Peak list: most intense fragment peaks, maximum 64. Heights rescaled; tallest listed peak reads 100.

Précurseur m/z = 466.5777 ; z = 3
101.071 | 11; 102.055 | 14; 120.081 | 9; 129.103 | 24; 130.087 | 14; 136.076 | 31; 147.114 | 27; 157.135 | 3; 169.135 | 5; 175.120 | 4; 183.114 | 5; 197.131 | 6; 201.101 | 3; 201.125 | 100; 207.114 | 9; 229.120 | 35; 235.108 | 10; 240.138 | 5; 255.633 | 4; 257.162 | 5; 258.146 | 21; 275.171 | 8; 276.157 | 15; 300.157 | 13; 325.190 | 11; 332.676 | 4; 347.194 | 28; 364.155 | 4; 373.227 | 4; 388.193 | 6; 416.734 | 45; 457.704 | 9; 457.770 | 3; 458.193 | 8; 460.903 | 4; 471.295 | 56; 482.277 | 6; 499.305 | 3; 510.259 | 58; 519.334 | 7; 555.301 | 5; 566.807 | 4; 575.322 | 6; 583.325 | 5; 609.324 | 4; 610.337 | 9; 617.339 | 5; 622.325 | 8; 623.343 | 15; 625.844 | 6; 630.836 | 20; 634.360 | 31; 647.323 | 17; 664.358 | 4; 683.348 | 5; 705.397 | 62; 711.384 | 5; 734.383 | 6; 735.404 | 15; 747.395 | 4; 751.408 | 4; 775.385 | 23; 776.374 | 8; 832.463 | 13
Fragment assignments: 147.114 = y1, 276.157 = y2, 347.194 = y3, 510.259 = y4, 255.633 = y4(2+), 623.343 = y5, 751.408 = y6, 575.322 = y9(2+), 625.844 = y10(2+), 647.323 = b5, 775.385 = b6, 388.193 = b6(2+), 129.103 = y1-H2O, 130.087 = y1-NH3, 258.146 = y2-H2O, 734.383 = y6-NH3, 566.807 = y9-NH3(2+), 583.325 = b5-CH4SO, 711.384 = b6-CH4SO, 460.903 = precursor-NH3(3+), 364.155 = int(YAE), 101.071 = Q immonium, 102.055 = E immonium, 136.076 = Y immonium
Match: M[+15.9949]TRLEQIYAEK (0.99)
PTMs: oxidation on M1
Theoretical neutral mass: 1396.7021 Da
Intensity explained: 38%
Bonds covered: 8 of 10
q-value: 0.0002

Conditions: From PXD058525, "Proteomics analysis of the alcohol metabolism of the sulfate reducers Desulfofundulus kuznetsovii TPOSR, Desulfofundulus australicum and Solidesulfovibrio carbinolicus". Conditions of this sample: material: cells; genotype: wild type; treatment: electron donor: ethanol; dose: 20 mM; medium: sulfate basal medium with cobalt and vitamin B12; time: mid-exponential phase. Protease: trypsin. Instrument: Orbitrap Exploris 480; fragmentation: HCD.